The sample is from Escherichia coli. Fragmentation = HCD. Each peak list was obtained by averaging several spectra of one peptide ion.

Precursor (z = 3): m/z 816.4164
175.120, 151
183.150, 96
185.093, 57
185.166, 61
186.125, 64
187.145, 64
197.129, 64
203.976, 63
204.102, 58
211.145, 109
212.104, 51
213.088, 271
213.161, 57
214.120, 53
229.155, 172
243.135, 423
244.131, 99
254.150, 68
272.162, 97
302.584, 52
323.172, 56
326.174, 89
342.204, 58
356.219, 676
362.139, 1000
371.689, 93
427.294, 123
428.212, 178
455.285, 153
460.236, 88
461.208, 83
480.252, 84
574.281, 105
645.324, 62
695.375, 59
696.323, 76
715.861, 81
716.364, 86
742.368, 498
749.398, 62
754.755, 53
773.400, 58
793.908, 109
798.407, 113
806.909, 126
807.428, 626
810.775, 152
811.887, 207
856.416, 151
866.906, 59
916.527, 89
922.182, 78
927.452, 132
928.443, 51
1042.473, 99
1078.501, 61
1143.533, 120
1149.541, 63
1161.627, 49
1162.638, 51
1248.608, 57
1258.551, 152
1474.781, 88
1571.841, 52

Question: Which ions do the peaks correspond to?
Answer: y1 (175.120) | y4 (460.236) | y5 (574.281) | y6 (645.324) | y7 (742.368) | y7++ (371.689) | y8 (856.416) | y9 (927.452) | y10 (1042.473) | y11 (1143.533) | y12 (1258.551) | y16++ (811.887) | b3 (272.162) | y17-H2O++ (866.906) | b3-H2O (254.150) | PID internal (326.174) | PGPID internal (480.252) | y9 iso1 (928.443)

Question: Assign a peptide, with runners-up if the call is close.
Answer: GITINVVQPGPIDTDANPANGPMR, near certain, 99%